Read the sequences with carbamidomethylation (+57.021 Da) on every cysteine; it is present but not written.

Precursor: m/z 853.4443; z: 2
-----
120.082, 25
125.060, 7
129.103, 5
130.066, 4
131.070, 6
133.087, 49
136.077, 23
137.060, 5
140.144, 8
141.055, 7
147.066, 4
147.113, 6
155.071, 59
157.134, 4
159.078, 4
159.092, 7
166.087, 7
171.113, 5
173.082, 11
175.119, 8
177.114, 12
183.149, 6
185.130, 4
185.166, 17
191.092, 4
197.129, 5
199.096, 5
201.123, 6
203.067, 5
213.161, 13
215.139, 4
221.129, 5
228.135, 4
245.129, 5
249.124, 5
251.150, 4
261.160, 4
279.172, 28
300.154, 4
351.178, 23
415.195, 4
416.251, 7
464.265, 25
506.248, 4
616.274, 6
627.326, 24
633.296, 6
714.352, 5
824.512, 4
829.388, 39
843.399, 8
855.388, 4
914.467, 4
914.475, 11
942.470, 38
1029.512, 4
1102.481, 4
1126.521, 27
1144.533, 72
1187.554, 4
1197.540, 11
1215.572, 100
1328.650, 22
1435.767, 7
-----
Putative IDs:
  VNHLYSDLSDALVIF [99%]
Modified residues: none
Intensity explained: 64%
Precursor neutral mass: 1704.874 Da
Cleavage: one end was not made by the enzyme
Fragment annotation: 120.082: immonium F, 136.077: immonium Y, 157.134: internal AL-CO, 166.087: y1+, 185.130: internal AL, 185.166: internal LV-CO, 201.123: internal LS, 203.067: internal SD, 213.161: internal LV, 251.150: internal HL, 261.160: y2-H2O+, 279.172: y2+, 300.154: internal DAL, 351.178: b3+, 415.195: b7++, 464.265: b4+, 506.248: b9-H2O++, 627.326: b5+, 714.352: b6+, 829.388: b7+, 914.475: a8+, 942.470: b8+, 1029.512: b9+, 1126.521: b10-H2O+, 1144.533: b10+, 1197.540: b11-H2O+, 1215.572: b11+, 1328.650: b12+

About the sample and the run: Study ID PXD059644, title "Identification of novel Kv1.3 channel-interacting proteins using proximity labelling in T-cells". The sample is from Homo sapiens. Proteins were subjected to digestion with trypsin. Instrument: Q Exactive. These are deconvoluted peaks, so an ion of higher charge, the precursor included, can appear at its 1+ m/z.